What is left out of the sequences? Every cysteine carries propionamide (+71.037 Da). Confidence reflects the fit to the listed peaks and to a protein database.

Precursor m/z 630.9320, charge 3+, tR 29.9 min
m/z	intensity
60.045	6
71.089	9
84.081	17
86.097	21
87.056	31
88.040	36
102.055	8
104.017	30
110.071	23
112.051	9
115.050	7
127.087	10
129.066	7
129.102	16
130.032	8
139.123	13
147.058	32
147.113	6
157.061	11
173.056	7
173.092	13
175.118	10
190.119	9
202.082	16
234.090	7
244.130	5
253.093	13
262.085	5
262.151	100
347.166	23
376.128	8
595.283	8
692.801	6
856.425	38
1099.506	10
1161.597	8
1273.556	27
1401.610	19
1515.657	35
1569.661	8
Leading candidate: NSCNQCNEPRPEDSR
Confidence in the match: very strong
Modified residues: only the fixed ones; Formula: C71H115N27O30S2; Monoisotopic mass: 1889.7745 Da; Matched intensity: 55%; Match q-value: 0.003; Protein match: TATA-binding protein-associated factor 2N (TAF15, Q92804); Protein's organism: Homo sapiens
Assignments:
262.151: y2
856.425: y7
88.040: imm. D
1515.657: y12
87.056: a1
1273.556: y10
1401.610: y11
202.082: b2
1099.506: y9
175.118: y1
595.283: internal PRPED
102.055: imm. E
376.128: b3
234.090: internal SC-28
60.045: imm. S
692.801: y11-17^2
262.085: internal SC

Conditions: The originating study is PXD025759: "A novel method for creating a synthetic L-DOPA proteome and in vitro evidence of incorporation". Sampled organism(s): Homo sapiens. SH-SY5Y pellets lysed in urea/thiourea/C7BzO, reduced (TCEP), acrylamide-alkylated, trypsin digested, C18 cleaned; pooled digest reacted with tyrosinase (borate, ascorbate, hydroxylamine, 30 °C 4 h), 3 kDa filtered; nanoLC C18 140 min, Q Exactive Plus DDA top12. Conditions of this sample: strain: SH-SY5Y; material: cell lysate tryptic digest (pooled, untreated cells); treatment: none (unconverted control digest); dose: none. The protease here was trypsin.